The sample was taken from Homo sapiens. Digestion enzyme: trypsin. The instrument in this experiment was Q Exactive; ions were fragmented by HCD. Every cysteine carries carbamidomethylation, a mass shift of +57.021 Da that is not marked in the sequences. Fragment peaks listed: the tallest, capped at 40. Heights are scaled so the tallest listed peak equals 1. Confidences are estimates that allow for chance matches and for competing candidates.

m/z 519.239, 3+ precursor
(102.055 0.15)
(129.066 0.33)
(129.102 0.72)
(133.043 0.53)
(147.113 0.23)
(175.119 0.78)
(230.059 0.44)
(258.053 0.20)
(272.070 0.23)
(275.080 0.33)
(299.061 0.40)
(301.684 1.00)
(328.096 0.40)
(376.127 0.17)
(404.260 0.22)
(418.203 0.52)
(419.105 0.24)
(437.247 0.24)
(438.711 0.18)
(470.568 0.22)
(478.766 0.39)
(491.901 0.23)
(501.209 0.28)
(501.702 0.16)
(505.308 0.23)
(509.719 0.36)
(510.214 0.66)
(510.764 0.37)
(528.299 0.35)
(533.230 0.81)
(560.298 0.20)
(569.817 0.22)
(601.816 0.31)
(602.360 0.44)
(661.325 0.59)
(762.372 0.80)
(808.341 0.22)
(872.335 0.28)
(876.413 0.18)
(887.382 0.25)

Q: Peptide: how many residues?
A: 12 residues in total.

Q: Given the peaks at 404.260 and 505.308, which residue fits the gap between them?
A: Peak-to-peak difference 101.048; matches threonine (T), residue mass 101.048.

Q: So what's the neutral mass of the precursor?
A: 1554.695 Da, the result of (m/z minus 1.00728) times 3.

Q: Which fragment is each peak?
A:
301.68 → y5++
175.12 → y1
133.04 → immonium C(cam)
602.36 → y5
478.77 → y8-CH4SO++
510.76 → y8++
528.30 → y9-CH4SO++
419.11 → b3-H2O
437.25 → y7++
505.31 → y4
272.07 → b2-H2O
404.26 → y3
560.30 → y9++
102.06 → a1

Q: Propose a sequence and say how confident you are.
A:
#1 ECM(ox)VM(ox)RDPTTKR [confident, 99%]